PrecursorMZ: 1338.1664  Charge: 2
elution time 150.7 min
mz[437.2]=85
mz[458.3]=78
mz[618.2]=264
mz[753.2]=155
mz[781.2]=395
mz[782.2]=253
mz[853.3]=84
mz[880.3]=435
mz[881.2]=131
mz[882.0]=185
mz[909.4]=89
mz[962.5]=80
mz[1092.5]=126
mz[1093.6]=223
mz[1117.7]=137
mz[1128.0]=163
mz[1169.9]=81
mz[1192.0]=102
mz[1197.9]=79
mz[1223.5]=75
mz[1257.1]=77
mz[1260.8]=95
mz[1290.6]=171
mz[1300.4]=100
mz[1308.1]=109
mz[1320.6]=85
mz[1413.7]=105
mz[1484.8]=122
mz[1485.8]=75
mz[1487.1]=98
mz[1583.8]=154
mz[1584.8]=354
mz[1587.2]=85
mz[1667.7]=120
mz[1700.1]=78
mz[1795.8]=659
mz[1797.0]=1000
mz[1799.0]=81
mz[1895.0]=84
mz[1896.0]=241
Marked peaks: y(3) at 437.2, y(9) at 909.4, y(13) at 1413.7, y(14) at 1484.8, y(15) at 1583.8, y(17) at 1795.8, b(2) at 458.3, b(3) at 618.2, b(5) at 880.3, b(7) at 1092.5, b(12) at 1667.7, a(4) at 753.2, b(4) or y(7) at 781.2, y(18) or b(15) at 1895.0, b(5)+i at 881.2, y(14)+i at 1485.8
Rank 1: (tmt)-DIC(cam)YVPDVAELYVAGAGSEVYR (98%)
Chemical formula: C117[13C]4H184N27[15N]O38S; Monoisotopic mass: 2674.3152 Da; Error: +1.2 ppm; Bonds covered: 9 of 21; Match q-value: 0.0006; From protein: Nucleolar protein 10 (PAPYR_9278, A0ABQ8UDI8); Position in protein: 136-157; Species: Paratrimastix pyriformis; Measured neutral mass: 2674.318 Da; Stretches of unproven order: D1-I2, Y4-V5, P6-D7, E10-Y12, A14-E19, V20-R22

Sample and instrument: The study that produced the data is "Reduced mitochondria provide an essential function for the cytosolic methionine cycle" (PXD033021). Origin (species): Paratrimastix pyriformis. Sample details: material: cells; tmt channels: differential centrifugation subcellular fractions (LOPIT). Digestion enzyme: trypsin. For these measurements the instrument was Orbitrap Fusion and fragmentation was done by CID. The fragment scans are low resolution (about ±0.5 m/z).